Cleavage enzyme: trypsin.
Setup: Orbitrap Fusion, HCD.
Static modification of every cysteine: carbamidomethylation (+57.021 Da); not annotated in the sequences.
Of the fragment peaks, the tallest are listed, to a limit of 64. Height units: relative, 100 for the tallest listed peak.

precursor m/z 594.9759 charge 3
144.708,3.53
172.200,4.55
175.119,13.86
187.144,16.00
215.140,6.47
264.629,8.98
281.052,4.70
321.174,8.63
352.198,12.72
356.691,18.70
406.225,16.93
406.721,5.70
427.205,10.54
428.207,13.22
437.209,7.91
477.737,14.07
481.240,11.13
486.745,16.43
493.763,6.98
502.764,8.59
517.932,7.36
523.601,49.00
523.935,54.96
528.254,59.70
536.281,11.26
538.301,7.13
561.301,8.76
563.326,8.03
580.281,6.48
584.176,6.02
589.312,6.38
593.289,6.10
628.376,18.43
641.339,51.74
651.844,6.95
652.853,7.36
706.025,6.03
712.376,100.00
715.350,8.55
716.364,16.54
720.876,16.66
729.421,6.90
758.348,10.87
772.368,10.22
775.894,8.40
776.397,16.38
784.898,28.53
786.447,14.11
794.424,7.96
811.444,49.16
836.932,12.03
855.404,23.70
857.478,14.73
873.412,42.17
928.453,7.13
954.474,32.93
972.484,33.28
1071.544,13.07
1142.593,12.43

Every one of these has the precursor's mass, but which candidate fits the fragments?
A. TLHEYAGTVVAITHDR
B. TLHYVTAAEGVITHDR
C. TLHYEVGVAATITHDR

It's A: TLHEYAGTVVAITHDR. Matched b and y ions stand at 25 for A, 11 for B and 11 for C.

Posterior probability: 0.99
Labelled peaks:
- 175.119: y1
- 187.144: a2
- 215.140: b2
- 264.629: y4++
- 321.174: y5++
- 352.198: b3
- 356.691: y6++
- 406.225: y7++
- 427.205: y3
- 428.207: b8-H2O++
- 437.209: b8++
- 477.737: b9-H2O++
- 481.240: b4
- 486.745: b9++
- 523.601: y14+++
- 523.935: y14+++ isotope
- 528.254: y4
- 536.281: b10++
- 561.301: y11-H2O++
- 641.339: y5
- 651.844: y12++
- 712.376: y6
- 715.350: b6
- 716.364: y13++
- 772.368: b7
- 775.894: y14-H2O++
- 784.898: y14++
- 794.424: y7-NH3
- 811.444: y7
- 855.404: b8-H2O
- 873.412: b8
- 954.474: b9-H2O
- 972.484: b9
- 1071.544: b10
- 1142.593: b11